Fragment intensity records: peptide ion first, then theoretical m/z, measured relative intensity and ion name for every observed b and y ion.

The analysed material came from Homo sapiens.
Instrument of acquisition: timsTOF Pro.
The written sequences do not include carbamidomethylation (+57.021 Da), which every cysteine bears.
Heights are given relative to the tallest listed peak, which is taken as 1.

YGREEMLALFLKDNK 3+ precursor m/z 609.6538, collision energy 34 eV
376.183; 0.179 "y3" | 377.193; 1.000 "b3" | 382.719; 0.866 "y6^2" | 504.278; 0.777 "y4" | 617.362; 0.447 "y5"
635.278; 0.991 "b5" | 766.319; 0.518 "b6" | 879.403; 0.464 "b7" | 1063.524; 0.768 "b9"

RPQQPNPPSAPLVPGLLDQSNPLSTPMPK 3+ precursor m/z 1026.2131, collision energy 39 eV
472.259; 0.244 "y4" | 573.307; 0.406 "y5" | 642.346; 1.000 "b12^2" | 660.339; 0.200 "y6" | 691.881; 0.663 "b13^2"
721.374; 0.425 "b6" | 740.407; 0.450 "b14^2" | 847.943; 0.481 "y16^2" | 870.475; 0.238 "y8" | 882.002; 0.644 "b17^2"
984.518; 0.325 "y9" | 1002.545; 0.525 "y19^2" | 1047.061; 0.663 "b20^2" | 1073.549; 0.438 "b10" | 1104.082; 0.288 "b21^2"
1252.666; 0.519 "b24^2" | 1314.636; 0.331 "y12" | 1382.754; 0.462 "b13"

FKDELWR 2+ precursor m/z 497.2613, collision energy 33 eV
361.198; 0.391 "y2" | 474.282; 0.385 "y3" | 520.240; 0.391 "b4" | 603.325; 0.525 "y4" | 718.352; 1.000 "y5"
846.447; 0.447 "y6"

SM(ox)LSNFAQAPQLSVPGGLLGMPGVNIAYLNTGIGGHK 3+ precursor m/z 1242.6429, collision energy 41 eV
767.339; 0.441 "b7" | 783.411; 0.581 "y8" | 805.936; 0.828 "y16^2" | 895.398; 0.108 "b8" | 899.967; 0.936 "y18^2"
966.435; 1.000 "b9" | 1243.679; 0.946 "y12" | 1380.747; 0.914 "y28^2" | 1416.266; 0.774 "y29^2"

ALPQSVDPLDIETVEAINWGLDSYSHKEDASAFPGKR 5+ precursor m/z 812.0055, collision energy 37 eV
282.181; 0.828 "b3" | 596.340; 0.500 "b6" | 671.847; 0.828 "y12^2" | 675.394; 0.271 "y6" | 711.367; 0.238 "b7"
796.894; 0.721 "y14^2" | 808.420; 0.229 "b8" | 833.463; 0.156 "y8" | 840.410; 1.000 "y15^2" | 897.924; 0.713 "y16^2"
921.504; 0.533 "b9" | 948.490; 0.074 "y9" | 982.977; 0.320 "y18^2" | 1076.016; 0.664 "y19^2" | 1077.532; 0.443 "y10"
1133.038; 0.508 "y20^2" | 1189.580; 0.656 "y21^2" | 1278.658; 0.090 "b12"

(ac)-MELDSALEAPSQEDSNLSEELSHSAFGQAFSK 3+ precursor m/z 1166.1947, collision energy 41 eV
416.185; 0.359 "b3" | 531.212; 0.400 "b4" | 618.244; 0.253 "b5" | 637.330; 0.553 "y6" | 689.281; 0.459 "b6"
802.365; 0.682 "b7" | 931.408; 0.323 "b8" | 969.963; 0.624 "y18^2" | 1002.445; 0.518 "b9" | 1091.998; 0.447 "y20^2"
1156.027; 0.276 "y21^2" | 1166.559; 0.500 "y11" | 1248.070; 1.000 "y23^2" | 1283.588; 0.759 "y24^2" | 1348.109; 0.594 "y25^2"
1404.652; 0.194 "y26^2" | 1440.170; 0.141 "y27^2" | 1483.686; 0.382 "y28^2"

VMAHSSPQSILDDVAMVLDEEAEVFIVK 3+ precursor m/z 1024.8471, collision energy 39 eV
246.181; 0.272 "y2" | 359.265; 0.199 "y3" | 439.212; 0.321 "b4" | 463.213; 0.282 "b9^2" | 506.334; 0.488 "y4"
519.755; 0.373 "b10^2" | 526.244; 0.334 "b5" | 576.298; 0.031 "b11^2" | 589.801; 0.279 "y10^2" | 605.402; 0.432 "y5"
613.276; 0.157 "b6" | 633.811; 0.453 "b12^2" | 646.343; 0.533 "y11^2" | 691.324; 0.742 "b13^2" | 695.877; 0.422 "y12^2"
710.329; 0.219 "b7" | 734.445; 0.240 "y6" | 740.859; 0.307 "b14^2" | 761.397; 0.342 "y13^2" | 776.377; 0.300 "b15^2"
796.916; 0.373 "y14^2" | 805.482; 0.390 "y7" | 838.388; 0.272 "b8" | 841.897; 1.000 "b16^2" | 846.450; 0.279 "y15^2"
891.432; 0.763 "b17^2" | 925.420; 0.338 "b9" | 934.524; 0.091 "y8" | 947.974; 0.449 "b18^2" | 1005.487; 0.216 "b19^2"
1038.504; 0.254 "b10" | 1063.567; 0.153 "y9" | 1070.008; 0.422 "b20^2" | 1134.530; 0.171 "b21^2" | 1151.588; 0.282 "b11"
1170.048; 0.192 "b22^2" | 1178.594; 0.505 "y10" | 1234.570; 0.157 "b23^2" | 1266.615; 0.223 "b12" | 1284.104; 0.101 "b24^2"
1291.678; 0.359 "y11" | 1357.638; 0.136 "b25^2" | 1390.746; 0.080 "y12" | 1414.180; 0.279 "b26^2" | 1521.787; 0.164 "y13"
1551.747; 0.146 "b15" | 1682.788; 0.066 "b16"

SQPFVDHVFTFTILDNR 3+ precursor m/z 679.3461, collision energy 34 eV
289.162; 0.406 "y2" | 404.189; 0.691 "y3" | 517.273; 0.448 "y4" | 630.357; 0.836 "y5" | 681.862; 0.376 "y11^2"
731.405; 0.303 "y6" | 862.444; 0.430 "y14^2" | 878.473; 0.388 "y7" | 910.970; 1.000 "y15^2" | 979.521; 0.418 "y8"
1126.589; 0.394 "y9" | 1158.558; 0.158 "b10" | 1225.658; 0.382 "y10"

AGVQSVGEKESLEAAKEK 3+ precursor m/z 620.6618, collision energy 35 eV
228.134; 0.638 "b3" | 356.193; 0.381 "b4" | 404.250; 0.306 "y3" | 475.287; 0.694 "y4" | 546.325; 0.381 "y5"
566.814; 0.719 "y10^2" | 659.846; 0.462 "y12^2" | 675.367; 0.456 "y6" | 709.380; 1.000 "y13^2" | 752.896; 0.544 "y14^2"
788.451; 0.363 "y7" | 816.926; 0.381 "y15^2" | 875.483; 0.281 "y8" | 894.971; 0.594 "y17^2" | 1004.526; 0.406 "y9"
1132.621; 0.119 "y10" | 1314.654; 0.462 "b13" | 1318.685; 0.456 "y12"

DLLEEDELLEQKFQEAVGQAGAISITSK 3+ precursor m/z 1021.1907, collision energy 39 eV
448.277; 0.959 "y4" | 516.788; 1.000 "y11^2" | 535.309; 0.825 "y5" | 648.393; 0.907 "y6" | 719.430; 0.206 "y7"
730.391; 0.804 "y15^2" | 776.451; 0.485 "y8" | 844.357; 0.268 "b7" | 847.488; 0.402 "y9" | 865.928; 0.649 "b14^2"
930.449; 0.412 "b15^2" | 957.441; 0.227 "b8" | 965.968; 0.938 "b16^2" | 975.547; 0.526 "y10" | 1015.502; 0.938 "b17^2"
1032.568; 0.907 "y11" | 1053.066; 0.835 "y20^2" | 1070.525; 0.598 "b9" | 1108.042; 0.897 "b19^2" | 1131.637; 0.546 "y12"
1143.560; 0.670 "b20^2" | 1207.590; 0.887 "b22^2" | 1327.626; 0.299 "b11"

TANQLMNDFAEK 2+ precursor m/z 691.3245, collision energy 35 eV
276.155; 0.604 "y2" | 287.135; 0.909 "b3" | 347.193; 0.537 "y3" | 415.194; 0.785 "b4" | 494.261; 0.727 "y4"
609.288; 0.455 "y5" | 723.331; 0.611 "y6" | 854.371; 1.000 "y7" | 967.455; 0.611 "y8"